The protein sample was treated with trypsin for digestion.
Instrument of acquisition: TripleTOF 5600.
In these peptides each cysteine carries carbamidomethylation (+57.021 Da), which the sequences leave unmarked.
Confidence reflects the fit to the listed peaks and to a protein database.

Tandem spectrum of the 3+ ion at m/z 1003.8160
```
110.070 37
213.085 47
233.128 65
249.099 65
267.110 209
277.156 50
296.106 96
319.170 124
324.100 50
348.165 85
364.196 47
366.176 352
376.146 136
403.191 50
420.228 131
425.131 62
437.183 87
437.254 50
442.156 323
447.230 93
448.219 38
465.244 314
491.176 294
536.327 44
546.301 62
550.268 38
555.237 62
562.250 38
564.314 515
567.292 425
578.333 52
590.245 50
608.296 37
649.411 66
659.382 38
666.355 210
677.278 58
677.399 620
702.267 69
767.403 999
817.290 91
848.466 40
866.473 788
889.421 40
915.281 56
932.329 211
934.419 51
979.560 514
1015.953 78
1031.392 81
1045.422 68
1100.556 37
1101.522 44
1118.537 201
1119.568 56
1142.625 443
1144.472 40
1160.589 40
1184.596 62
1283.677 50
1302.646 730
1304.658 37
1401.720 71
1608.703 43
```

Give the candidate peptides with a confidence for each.
1) EHVVVLPDNDPYDDVCYLVTVFTGSR (secure, 99%)

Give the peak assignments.
  110.070 Imm-H
  213.085 internal PD
  233.128 b4(2+)
  249.099 b2-H2O
  267.110 b2
  277.156 internal YL
  296.106 internal CY-CO
  319.170 y3
  324.100 internal CY
  348.165 b3-H2O
  366.176 b3
  403.191 y4-NH3
  420.228 y4
  437.183 internal CYL
  437.254 a4
  442.156 internal PDND
  447.230 b4-H2O
  465.244 b4
  491.176 internal DPYD
  546.301 b5-H2O
  550.268 y5-NH3
  564.314 b5
  567.292 y5
  590.245 internal PYDDV
  608.296 b11(2+)
  659.382 b6-H2O
  666.355 y6
  677.399 b6
  767.403 y7
  848.466 y8-H2O
  866.473 y8
  889.421 y15-NH3(2+)
  934.419 b16(2+)
  979.560 y9
  1015.953 b17(2+)
  1100.556 b10-H2O
  1101.522 b10-NH3
  1118.537 b10
  1142.625 y10
  1302.646 y11
  1401.720 y12
  1608.703 b14

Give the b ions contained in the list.
b2, b3, b4, b5, b6, b10, b11, b14, b16 and b17.

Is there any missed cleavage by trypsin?
Missed cleavages: none.

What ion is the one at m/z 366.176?
m/z: 366.176 | Ion: b3 | Description: the first 3 residues (EHV), charge 1+

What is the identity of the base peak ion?
The ion at m/z 767.403 is y7, corresponding to the last 7 residues (TVFTGSR), charge 1+.